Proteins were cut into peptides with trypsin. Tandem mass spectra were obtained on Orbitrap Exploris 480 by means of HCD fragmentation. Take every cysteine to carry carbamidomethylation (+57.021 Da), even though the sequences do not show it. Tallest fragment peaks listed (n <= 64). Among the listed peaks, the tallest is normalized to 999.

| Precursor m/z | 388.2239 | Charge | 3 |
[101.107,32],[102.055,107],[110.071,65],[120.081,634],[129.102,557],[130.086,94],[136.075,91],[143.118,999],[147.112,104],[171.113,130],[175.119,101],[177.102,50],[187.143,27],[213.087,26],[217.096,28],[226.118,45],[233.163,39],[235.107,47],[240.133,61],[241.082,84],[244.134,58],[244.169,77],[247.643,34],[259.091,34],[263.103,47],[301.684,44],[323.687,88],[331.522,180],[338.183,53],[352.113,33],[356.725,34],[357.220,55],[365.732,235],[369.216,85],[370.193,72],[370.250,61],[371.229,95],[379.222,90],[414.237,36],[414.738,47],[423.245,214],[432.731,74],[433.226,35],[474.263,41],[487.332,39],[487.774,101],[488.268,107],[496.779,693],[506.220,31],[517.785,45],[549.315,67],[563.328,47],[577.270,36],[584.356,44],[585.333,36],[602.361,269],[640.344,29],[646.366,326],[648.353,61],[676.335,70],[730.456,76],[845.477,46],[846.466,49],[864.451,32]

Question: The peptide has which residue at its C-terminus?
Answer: Lysine (K).

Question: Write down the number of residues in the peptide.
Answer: It has 10 residues.

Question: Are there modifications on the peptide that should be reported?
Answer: Yes. Modification(s): deamidation on N6.

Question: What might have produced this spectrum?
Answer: GLFDKN(+0.98)RIAK (secure)

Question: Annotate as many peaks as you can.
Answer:
147.112: y1
487.332: y4
244.169: y4(2+)
602.361: y5
301.684: y5(2+)
730.456: y6
365.732: y6(2+)
845.477: y7
423.245: y7(2+)
496.779: y8(2+)
331.522: y8(3+)
369.216: y9(3+)
171.113: b2
676.335: b6
129.102: y1-18
130.086: y1-17
585.333: y5-17
357.220: y6-17(2+)
414.237: y7-18(2+)
487.774: y8-18(2+)
488.268: y8-17(2+)
143.118: a2
235.107: int(FD-28)
263.103: int(FD)
506.220: int(FDKN(+0.98))
101.107: imm K
120.081: imm F